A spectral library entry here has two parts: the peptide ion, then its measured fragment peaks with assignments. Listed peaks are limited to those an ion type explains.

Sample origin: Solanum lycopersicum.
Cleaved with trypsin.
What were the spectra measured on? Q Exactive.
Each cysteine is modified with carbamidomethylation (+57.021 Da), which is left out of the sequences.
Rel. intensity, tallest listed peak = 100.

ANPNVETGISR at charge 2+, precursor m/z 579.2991
169.061	12	b2-NH3
175.119	31	y1
184.109	13	int NP-CO
186.088	25	b2
212.103	84	int NP
262.150	9	y2
311.171	25	int PNV
432.257	31	y4
440.213	7	int PNVE
486.760	60	y9^2
533.304	80	y5
662.348	100	y6
761.414	78	y7
875.459	70	y8
972.509	73	y9
ID confidence: 0.99

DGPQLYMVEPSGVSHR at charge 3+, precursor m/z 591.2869
110.072	9	imm H
136.076	26	imm Y
175.119	23	y1
252.098	8	b3-H2O
283.142	9	int GPQ
370.197	29	y7^2
399.211	14	y3
425.712	10	y8-H2O^2
493.241	3	b5-H2O
555.303	14	y5
642.330	22	y6
674.318	9	b6
722.361	4	y7-NH3
739.383	100	y7
805.354	10	b7
868.428	18	y8
967.498	15	y9
ID confidence: 0.99

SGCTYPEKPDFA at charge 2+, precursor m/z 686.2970
120.081	66	imm F
133.043	66	imm C(cam)
136.076	21	imm Y
145.061	13	b2
237.124	14	y2
277.097	9	a3
305.091	27	b3
355.197	62	int PEK
388.130	13	b4-H2O
390.167	5	int YPE
449.203	53	y4
518.262	12	int YPEK
551.193	5	b5-H2O
577.299	28	y5
706.346	10	y6
714.346	29	int PEKPDF
803.394	100	y7
966.452	19	y8
1067.494	8	y9
ID confidence: 0.99

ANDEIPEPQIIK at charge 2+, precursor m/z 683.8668
129.102	13	y1-H2O
130.086	4	y1-NH3
147.113	13	y1
158.092	4	a2
169.062	7	b2-NH3
186.087	23	b2
284.087	7	b3-NH3
301.114	35	b3
339.202	20	int PQI
358.160	9	int DEI
359.120	14	int NDE
373.282	3	y3
402.161	9	a4
412.147	7	b4-H2O
413.132	12	b4-NH3
430.156	35	b4
452.214	12	int PEPQ
452.287	13	int PQII
565.298	17	int PEPQI
598.393	68	y5
678.383	18	int PEPQII
824.489	100	y7
ID confidence: 0.99

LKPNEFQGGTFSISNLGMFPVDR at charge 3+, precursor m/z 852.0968
120.081	56	imm F
173.129	5	int SI-CO
175.119	28	y1
197.128	3	int PV
201.124	6	int SI
202.082	5	int SN
212.104	9	int PN
242.186	17	b2
315.166	4	int ISN
341.147	13	int PNE
469.240	13	y4-NH3
486.267	44	y4
488.213	4	int PNEF
633.338	32	y5
764.382	19	y6
821.397	100	y7
857.441	3	b7
934.478	26	y8
1031.496	4	y9-NH3
1054.535	4	b10-H2O
1072.538	4	b10
1118.535	10	y10-NH3
1135.553	35	y10
1248.639	5	y11
1288.627	5	b12-H2O
1306.640	4	b12
1335.659	4	y12
ID confidence: 0.99